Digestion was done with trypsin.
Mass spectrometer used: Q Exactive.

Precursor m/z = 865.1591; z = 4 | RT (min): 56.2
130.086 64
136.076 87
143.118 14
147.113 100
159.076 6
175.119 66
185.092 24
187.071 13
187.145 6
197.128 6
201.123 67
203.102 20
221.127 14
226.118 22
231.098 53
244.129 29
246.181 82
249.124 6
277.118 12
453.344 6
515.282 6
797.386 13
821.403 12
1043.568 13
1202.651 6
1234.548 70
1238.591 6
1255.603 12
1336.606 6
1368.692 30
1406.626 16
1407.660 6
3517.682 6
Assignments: y1-NH3 = 130.086, imm. Y = 136.076, y1 = 147.113, int GT = 159.076, int TT-H2O = 185.092, int EG = 187.071, int TT = 203.102, int TF-CO = 221.127, int TE = 231.098, y2 = 246.181, int TF = 249.124, int FE = 277.118, b5 = 515.282, y6 = 797.386, b10 = 1043.568, y10 = 1234.548, y12 = 1406.626
Peptide: DGTKIKEGLTETTFEEDGVATGNHEYC[Carbamidomethyl]VEVK selected as M+1 [0.60]; else none of these [0.40]
Neutral mass: 3456.607 Da (M+1 peak)